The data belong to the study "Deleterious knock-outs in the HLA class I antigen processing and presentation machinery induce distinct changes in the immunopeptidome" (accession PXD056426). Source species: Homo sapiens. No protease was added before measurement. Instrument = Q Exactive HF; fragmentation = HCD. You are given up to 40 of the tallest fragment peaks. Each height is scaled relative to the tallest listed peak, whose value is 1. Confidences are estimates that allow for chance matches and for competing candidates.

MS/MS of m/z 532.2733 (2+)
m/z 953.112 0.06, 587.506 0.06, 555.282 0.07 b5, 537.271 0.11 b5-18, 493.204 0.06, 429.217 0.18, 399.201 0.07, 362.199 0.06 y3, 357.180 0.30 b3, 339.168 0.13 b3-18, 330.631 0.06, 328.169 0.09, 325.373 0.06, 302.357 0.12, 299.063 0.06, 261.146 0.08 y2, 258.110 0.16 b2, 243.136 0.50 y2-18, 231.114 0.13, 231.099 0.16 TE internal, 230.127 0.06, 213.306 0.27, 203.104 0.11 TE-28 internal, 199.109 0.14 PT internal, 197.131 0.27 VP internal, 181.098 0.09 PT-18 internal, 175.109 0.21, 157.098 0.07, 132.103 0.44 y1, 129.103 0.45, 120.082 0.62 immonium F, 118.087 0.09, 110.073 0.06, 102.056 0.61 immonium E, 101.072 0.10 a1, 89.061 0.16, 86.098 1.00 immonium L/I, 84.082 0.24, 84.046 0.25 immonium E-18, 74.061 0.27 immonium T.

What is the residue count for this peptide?
The peptide is 9 residues long.

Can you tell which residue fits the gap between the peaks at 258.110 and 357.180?
For a gap of 99.070, the match is valine (V), with residue mass 99.068.

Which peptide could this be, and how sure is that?
  QEVPTFTEL	high, 99%

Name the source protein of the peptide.
DNA/RNA-binding protein KIN17 (KIN, O60870), residues 186 to 194.

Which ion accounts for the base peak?
Ion: immonium L/I. m/z: 86.098. Corresponds to the immonium ion of leucine or isoleucine.